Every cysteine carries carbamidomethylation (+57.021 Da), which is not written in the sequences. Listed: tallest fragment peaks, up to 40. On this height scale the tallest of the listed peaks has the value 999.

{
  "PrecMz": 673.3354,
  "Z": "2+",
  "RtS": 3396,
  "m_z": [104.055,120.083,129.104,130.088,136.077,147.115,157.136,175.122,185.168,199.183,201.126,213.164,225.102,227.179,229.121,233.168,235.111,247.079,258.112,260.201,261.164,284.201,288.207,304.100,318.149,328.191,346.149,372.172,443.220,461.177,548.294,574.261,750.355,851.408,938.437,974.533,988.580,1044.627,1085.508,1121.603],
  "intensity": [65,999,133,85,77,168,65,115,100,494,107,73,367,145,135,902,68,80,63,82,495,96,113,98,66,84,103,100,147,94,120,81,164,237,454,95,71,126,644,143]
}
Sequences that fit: {"FLFSTSDMELR": "99%"}
PTMs: none | Formula: C60H92N14O19S | Calculated mass: 1344.6384 Da | Intensity explained: 57% | Observed mass: 1344.656 Da | Residues the ladder does not order: F1-L2, S6-D7, M8-E9
Peak assignments: 104.055: Imm-M, 120.083: Imm-F, 175.122: y1, 233.168: a2, 235.111: internal FS, 247.079: internal DM, 261.164: b2, 288.207: y2, 548.294: y4, 750.355: y6, 851.408: y7, 938.437: y8, 1085.508: y9

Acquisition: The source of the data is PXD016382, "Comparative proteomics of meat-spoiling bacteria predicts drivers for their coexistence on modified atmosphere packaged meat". Experimental condition: material: bacterial cells; medium: meat simulation medium; time: exponential growth phase. The peptides result from digestion with trypsin. Instrument and fragmentation method: Q Exactive HF-X, HCD.